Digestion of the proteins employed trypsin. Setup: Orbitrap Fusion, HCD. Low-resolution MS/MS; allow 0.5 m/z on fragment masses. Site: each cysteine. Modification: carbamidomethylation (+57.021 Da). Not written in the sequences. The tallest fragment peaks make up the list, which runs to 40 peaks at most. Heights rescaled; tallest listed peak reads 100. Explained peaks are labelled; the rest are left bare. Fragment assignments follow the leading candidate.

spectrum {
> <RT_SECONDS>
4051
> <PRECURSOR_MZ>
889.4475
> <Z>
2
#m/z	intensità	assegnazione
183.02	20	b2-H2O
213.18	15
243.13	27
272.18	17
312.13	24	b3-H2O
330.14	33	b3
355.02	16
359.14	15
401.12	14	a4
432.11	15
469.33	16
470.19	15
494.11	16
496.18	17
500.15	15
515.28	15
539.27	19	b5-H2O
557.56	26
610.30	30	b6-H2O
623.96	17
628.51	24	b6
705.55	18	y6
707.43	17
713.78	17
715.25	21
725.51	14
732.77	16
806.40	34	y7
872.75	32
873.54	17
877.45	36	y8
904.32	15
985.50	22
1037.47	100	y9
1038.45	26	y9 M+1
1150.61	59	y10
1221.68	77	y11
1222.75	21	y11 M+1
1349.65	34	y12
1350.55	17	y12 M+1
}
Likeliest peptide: Q[+0.9840]AEVQAICATGVNLFR
Estimated confidence: 0.99
Chemical formula: C76H124N22O25S
Monoisotopic mass: 1776.8829 Da
Intensity explained: 59%
Bonds covered: 8 of 15
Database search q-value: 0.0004
Neutral mass: 1776.880 Da
Order taken from the database: Q1-E3, G11-R16